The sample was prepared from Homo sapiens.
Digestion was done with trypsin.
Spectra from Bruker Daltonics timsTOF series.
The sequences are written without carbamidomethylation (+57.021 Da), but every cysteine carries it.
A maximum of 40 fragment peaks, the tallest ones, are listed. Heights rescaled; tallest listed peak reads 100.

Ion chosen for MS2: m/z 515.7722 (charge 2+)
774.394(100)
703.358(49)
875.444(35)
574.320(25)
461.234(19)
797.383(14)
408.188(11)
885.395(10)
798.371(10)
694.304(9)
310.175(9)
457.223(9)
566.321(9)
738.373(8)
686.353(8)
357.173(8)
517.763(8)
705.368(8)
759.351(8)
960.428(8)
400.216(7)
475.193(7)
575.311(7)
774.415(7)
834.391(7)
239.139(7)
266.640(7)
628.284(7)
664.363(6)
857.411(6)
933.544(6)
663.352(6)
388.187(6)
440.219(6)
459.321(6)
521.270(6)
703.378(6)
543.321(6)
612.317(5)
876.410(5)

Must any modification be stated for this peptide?
Yes. To be listed: acetylation on the N-terminus.

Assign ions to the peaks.
- y4, 461.23
- y5 +I, 574.32
- y6 +E, 703.36
- y7 +A, 774.39
- y8 +T, 875.44
- b4, 457.22
- b2-H2O, 239.14
- b3-H2O, 310.18
- IEN internal, 357.17

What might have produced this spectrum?
(+42.01)-LTAEIENAK
Reliability: probable, 85%

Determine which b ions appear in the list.
b4.

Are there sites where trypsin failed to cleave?
No.

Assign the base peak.
The peak at m/z 774.394 comes from y7, that is, the last 7 residues (AEIENAK), charge 1+.